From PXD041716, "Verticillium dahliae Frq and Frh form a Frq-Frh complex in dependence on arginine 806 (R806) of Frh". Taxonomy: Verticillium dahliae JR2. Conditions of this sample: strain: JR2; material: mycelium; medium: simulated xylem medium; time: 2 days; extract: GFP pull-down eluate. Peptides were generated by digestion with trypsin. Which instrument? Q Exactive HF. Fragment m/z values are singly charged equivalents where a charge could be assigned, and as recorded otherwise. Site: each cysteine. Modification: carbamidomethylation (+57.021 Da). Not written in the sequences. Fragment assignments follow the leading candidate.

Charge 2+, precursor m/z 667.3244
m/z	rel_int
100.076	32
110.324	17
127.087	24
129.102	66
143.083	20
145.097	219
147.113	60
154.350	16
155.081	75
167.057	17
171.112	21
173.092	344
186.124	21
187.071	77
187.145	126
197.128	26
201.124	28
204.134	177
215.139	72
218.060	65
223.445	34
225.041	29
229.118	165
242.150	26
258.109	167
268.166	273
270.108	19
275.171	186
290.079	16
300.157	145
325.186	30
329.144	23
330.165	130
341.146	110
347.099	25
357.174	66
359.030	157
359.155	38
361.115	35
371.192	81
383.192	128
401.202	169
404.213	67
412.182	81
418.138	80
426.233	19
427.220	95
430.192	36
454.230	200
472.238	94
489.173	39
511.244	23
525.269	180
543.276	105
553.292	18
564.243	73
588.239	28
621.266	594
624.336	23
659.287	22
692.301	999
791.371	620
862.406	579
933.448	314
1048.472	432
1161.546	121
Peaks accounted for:
| m/z | ion |
|---|---|
| 147.113 | y1 |
| 204.134 | y2 |
| 275.171 | y3 |
| 404.213 | y4 |
| 564.243 | y5 |
| 621.266 | y6 |
| 692.301 | y7 |
| 791.371 | y8 |
| 862.406 | y9 |
| 933.448 | y10 |
| 1048.472 | y11 |
| 1161.546 | y12 |
| 173.092 | b2 |
| 401.202 | b4 |
| 472.238 | b5 |
| 543.276 | b6 |
| 129.102 | y1-H2O |
| 186.124 | y2-H2O |
| 155.081 | b2-H2O |
| 268.166 | b3-H2O |
| 383.192 | b4-H2O |
| 454.230 | b5-H2O |
| 525.269 | b6-H2O |
| 624.336 | b7-H2O |
| 145.097 | a2 |
| 143.083 | internal AA |
| 171.112 | internal AV |
| 187.071 | internal DA |
| 187.145 | internal TL-CO |
| 197.128 | internal TL-H2O |
| 201.124 | internal LD-CO |
| 215.139 | internal TL |
| 218.060 | internal GC |
| 229.118 | internal LD |
| 242.150 | internal AAV |
| 258.109 | internal DAA |
| 290.079 | internal CE |
| 300.157 | internal LDA |
| 330.165 | internal TLD |
| 347.099 | internal GCE |
| 357.174 | internal DAAV |
| 361.115 | internal CEA |
| 371.192 | internal LDAA |
| 418.138 | internal AGCE |
Interpretation: ATLDAAVAGCEAGK - near certain, 99%
Modified residues: only the fixed ones
Formula: C54H92N16O21S
Monoisotopic mass: 1332.6344 Da
Precursor mass error: -0.1 ppm
Matched intensity: 89%
Bond coverage: 12 of 13
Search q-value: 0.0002
Measured neutral mass: 1332.634 Da
Order not shown by the fragments: A1-T2